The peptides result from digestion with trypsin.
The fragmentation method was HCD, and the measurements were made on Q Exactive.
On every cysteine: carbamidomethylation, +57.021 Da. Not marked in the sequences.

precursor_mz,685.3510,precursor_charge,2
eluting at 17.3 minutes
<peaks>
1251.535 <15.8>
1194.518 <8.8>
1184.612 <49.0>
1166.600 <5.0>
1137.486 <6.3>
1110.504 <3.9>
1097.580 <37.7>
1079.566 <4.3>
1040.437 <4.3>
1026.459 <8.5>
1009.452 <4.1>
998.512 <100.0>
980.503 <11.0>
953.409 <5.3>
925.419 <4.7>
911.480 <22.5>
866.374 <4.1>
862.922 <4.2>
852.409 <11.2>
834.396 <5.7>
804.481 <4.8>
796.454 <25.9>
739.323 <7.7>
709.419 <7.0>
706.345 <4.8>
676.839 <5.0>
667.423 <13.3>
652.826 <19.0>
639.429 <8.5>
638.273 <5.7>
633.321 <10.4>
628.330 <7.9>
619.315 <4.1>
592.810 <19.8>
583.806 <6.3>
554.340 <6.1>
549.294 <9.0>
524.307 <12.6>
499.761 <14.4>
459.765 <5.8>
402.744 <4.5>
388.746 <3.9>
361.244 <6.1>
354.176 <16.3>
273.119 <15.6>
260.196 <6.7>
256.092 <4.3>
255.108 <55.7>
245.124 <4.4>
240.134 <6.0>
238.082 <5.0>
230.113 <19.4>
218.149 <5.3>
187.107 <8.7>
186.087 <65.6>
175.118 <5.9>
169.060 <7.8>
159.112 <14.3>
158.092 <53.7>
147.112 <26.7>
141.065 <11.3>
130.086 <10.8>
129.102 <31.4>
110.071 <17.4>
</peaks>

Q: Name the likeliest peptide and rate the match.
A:
1) NASVSDSGKYTIK (0.99)

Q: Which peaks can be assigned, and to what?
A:
y9 998.512
b2 186.087
b3-H2O 255.108
a2 158.092
y11 1184.612
y10 1097.580
y1-H2O 129.102
y1 147.112
y7 796.454
y8 911.480
y11 2+ 592.810
b4-H2O 354.176
b3 273.119
y9 2+ 499.761
SV-CO internal 159.112
y4 524.307
y9-H2O 980.503
y1-NH3 130.086
y10 2+ 549.294
SV internal 187.107
y12 2+ 628.330
b2-NH3 169.060
y6 709.419
y2 260.196
y11-H2O 2+ 583.806
y3 361.244
y11-H2O 1166.600
precursor-NH3 2+ 676.839
a3 245.124
y10-H2O 1079.566
b3-NH3 256.092
b10 1009.452
b11 1110.504
Likely co-fragmented peptide: RVLGQLHGGPSSCSATGTNR (3+), giving y1 175.118, b5 554.340, y6 619.315, b6 667.423, y7 706.345, b7 804.481, y8 866.374, y9 953.409, y10 1040.437, y11 1137.486, y12 1194.518, y13 1251.535